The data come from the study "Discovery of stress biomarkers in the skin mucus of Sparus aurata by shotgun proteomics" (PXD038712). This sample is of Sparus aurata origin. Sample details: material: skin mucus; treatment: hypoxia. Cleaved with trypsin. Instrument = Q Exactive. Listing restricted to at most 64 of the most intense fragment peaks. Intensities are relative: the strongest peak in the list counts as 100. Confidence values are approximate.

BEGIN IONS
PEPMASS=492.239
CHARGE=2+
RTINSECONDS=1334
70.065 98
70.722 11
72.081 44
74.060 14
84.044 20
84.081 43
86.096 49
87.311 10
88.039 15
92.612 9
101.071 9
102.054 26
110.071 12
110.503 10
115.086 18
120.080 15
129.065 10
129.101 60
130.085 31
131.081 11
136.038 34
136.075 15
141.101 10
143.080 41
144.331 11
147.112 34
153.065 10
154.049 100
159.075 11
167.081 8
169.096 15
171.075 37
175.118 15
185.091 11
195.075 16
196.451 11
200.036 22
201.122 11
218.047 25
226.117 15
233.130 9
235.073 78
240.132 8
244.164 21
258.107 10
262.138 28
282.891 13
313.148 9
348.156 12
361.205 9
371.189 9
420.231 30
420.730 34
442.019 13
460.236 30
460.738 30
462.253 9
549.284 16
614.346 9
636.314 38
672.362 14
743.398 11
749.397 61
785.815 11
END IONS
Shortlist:
  SM(+15.99)LSSTVDK (prob. 99%)
Modifications: oxidation on M2
Molecular formula: C39H70N10O17S
Theoretical neutral mass: 982.4641 Da
Share of listed intensity explained: 44%
Backbone bonds with an ion: 7 of 8
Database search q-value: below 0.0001
Precursor neutral mass: 982.463 Da
Stretches of unproven order: S1-M2
Labelled peaks: Imm-V at 72.081, Imm-T at 74.060, Imm-K-NH3 at 84.081, Imm-L/I at 86.096, Imm-D at 88.039, y1-H2O at 129.101, y1-NH3 at 130.085, y1 at 147.112, b2-CH4SO at 171.075, b2 at 235.073, y2 at 262.138, b3 at 348.156, y3 at 361.205, b4-CH4SO at 371.189, precursor-CH4SO²⁺ at 460.236, precursor-CH4SO²⁺ 13C at 460.738, y4 at 462.253, y5 at 549.284, y6 at 636.314, y7 at 749.397